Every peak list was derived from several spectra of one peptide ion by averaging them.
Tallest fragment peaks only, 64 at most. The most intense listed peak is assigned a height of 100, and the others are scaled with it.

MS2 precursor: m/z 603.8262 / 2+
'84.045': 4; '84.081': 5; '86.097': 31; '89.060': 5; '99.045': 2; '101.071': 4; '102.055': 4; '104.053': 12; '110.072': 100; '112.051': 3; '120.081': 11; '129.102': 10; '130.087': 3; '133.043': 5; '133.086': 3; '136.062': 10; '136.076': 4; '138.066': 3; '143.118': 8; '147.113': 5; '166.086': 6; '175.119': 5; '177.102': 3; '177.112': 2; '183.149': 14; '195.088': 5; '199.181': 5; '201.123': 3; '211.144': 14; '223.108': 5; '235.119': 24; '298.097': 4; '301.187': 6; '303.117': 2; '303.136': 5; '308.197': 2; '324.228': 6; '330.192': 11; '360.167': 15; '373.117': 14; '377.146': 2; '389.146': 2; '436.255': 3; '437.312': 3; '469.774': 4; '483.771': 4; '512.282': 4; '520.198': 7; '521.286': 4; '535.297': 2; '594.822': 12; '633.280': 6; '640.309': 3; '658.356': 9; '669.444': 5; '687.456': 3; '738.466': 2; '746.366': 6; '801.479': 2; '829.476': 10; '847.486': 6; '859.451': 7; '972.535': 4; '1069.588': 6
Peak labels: 166.086 [y1 +F]; 223.108 [y2 +G]; 360.167 [y3 +H]; 520.198 [y4 +C(cam)]; 633.280 [y5 +L]; 746.366 [y6 +L]; 859.451 [y7 +I]; 972.535 [y8 +L]; 1069.588 [y9 +P]; 535.297 [y9++]; 235.119 [b2 +HP]; 687.456 [b6]; 847.486 [b7 +C(cam)]; 521.286 [b9++ +HG]; 330.192 [b3-H2O]; 669.444 [b6-H2O]; 829.476 [b7-H2O]; 483.771 [b8-H2O++]; 512.282 [b9-H2O++]; 594.822 [parent-H2O++]; 183.149 [int PL-CO]; 195.088 [int HG]; 211.144 [int PL]; 298.097 [int C(cam)H]; 324.228 [int PLI]; 437.312 [int PLIL]; 86.097 [imm(L/I)]; 110.072 [imm(H)]; 120.081 [imm(F)]; 133.043 [imm(C(cam))]
Ranking: {"HPLILLC(cam)HGF": "99%"}
Theoretical neutral mass: 1205.6379 Da

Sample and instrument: The sample under study is from Escherichia coli. Ion dissociation was performed by HCD.